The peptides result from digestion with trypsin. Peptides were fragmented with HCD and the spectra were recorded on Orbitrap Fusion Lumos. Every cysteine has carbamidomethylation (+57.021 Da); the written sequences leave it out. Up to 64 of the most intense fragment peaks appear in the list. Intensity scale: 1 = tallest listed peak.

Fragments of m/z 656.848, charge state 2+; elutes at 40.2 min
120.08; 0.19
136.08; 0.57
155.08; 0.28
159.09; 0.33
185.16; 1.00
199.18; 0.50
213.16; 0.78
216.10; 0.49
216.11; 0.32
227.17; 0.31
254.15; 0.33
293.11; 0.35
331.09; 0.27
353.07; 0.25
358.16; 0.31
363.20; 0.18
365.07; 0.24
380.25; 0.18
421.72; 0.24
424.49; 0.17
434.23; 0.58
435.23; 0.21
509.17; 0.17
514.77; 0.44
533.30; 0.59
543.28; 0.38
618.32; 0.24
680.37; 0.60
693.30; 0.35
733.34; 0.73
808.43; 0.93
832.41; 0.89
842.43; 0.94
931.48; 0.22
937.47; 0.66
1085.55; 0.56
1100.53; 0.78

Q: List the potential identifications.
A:
* VLYEQFVATSR (very strong)

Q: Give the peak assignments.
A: y3 363.20 | y4 434.23 | y5 533.30 | y6 680.37 | y7 808.43 | y8 937.47 | y9 1100.53 | b2 213.16 | a2 185.16 | int YE 293.11 | imm F 120.08 | imm Y 136.08